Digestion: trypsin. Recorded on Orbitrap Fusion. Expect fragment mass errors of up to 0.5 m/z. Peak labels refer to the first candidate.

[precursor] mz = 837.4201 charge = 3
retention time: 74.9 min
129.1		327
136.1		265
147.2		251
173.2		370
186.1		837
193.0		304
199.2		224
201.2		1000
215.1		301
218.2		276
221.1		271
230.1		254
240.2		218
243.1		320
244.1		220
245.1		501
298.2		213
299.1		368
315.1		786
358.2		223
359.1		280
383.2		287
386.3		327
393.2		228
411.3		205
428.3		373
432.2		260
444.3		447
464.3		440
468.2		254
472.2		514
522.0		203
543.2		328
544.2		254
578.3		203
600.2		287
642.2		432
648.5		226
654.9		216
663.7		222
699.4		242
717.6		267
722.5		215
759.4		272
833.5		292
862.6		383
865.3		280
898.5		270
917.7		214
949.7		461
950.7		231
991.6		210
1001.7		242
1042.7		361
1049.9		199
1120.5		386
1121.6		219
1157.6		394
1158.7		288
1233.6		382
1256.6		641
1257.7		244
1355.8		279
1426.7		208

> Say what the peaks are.
393.2,y3 +FAR
464.3,y4 +A
1042.7,y10
522.0,y10^2
1157.6,y11 +D
1256.6,y12 +V
1355.8,y13 +V
1426.7,y14 +A
949.7,y18^2
186.1,b2 +AN
315.1,b3 +E
428.3,b4 +I
578.3,b11^2
298.2,b3-NH3
411.3,b4-NH3
468.2,b5-NH3
1158.7,y11+i
1257.7,y12+i

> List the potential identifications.
ANEIGQPM(ox)NIAVVDDGGHLVAFAR
How sure: 99%
Other contenders: none

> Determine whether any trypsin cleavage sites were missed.
The peptide contains none.

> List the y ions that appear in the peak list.
y3, y4, y10, y11, y12, y13, y14 and y18.

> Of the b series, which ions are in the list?
b2, b3, b4 and b11.